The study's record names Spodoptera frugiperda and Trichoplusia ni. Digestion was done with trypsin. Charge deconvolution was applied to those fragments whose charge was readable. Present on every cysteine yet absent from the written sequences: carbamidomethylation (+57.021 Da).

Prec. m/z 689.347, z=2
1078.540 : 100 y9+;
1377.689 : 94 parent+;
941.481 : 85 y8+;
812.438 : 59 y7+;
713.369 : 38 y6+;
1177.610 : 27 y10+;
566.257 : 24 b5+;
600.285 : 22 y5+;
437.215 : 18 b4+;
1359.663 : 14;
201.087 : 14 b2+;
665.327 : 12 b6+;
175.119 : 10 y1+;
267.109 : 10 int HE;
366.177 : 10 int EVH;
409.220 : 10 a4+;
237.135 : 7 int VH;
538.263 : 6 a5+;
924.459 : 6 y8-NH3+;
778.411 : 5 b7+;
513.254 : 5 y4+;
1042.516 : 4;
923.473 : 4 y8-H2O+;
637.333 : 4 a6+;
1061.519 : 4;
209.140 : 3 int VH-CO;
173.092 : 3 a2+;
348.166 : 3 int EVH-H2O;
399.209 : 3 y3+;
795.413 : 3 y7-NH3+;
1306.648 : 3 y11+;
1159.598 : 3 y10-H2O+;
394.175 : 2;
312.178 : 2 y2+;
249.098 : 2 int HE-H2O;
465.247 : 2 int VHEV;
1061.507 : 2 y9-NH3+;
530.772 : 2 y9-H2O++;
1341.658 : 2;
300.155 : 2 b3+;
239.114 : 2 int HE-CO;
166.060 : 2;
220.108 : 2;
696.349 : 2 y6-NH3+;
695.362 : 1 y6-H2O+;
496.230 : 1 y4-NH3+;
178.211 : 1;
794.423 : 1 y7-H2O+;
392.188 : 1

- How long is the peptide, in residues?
  Its length is 12 residues.

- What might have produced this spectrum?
  1. AEVHEVLSNSHR (99%)

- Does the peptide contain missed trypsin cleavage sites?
  It has none.